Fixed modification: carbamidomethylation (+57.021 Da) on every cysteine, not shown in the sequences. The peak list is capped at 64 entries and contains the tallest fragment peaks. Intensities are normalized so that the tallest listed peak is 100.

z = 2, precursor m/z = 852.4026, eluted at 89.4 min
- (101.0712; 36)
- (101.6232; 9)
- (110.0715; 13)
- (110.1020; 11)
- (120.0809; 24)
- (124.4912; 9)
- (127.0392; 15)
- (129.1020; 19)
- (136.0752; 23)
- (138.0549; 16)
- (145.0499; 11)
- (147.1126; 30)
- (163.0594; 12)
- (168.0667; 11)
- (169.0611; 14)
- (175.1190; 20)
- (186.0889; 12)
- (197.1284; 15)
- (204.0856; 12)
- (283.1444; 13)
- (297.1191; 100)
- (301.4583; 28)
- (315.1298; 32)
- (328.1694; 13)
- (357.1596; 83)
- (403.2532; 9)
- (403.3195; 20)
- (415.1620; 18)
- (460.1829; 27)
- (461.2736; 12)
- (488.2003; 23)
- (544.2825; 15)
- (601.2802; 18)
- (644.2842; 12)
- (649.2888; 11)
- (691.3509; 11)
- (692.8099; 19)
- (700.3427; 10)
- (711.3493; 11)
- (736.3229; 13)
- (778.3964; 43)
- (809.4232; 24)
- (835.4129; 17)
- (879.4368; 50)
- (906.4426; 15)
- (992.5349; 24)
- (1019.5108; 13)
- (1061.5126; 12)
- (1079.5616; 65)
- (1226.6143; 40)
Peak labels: y1 +K = 147.1126, y4 +QSV = 461.2736, y6 +TE = 691.3509, y7 +S = 778.3964, y8 +T = 879.4368, y9 +L = 992.5349, y10 +S = 1079.5616, y11 +F = 1226.6143, b3 +EGQ = 315.1298, y1-18 = 129.1020, b2-18 = 169.0611, b3-18 = 297.1191, b4-18 = 460.1829, internal-GQ = 186.0889, imm Q = 101.0712, imm F = 120.0809, imm Y = 136.0752
Candidate sequences:
- EGQYFSLTSTEQSVK: probable, 90%
Mods: none
Cleavages seen: 9 of 14

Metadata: The sample material stems from Sus scrofa domesticus. The protease used was trypsin. Spectra from Q Exactive HF, fragmentation method HCD.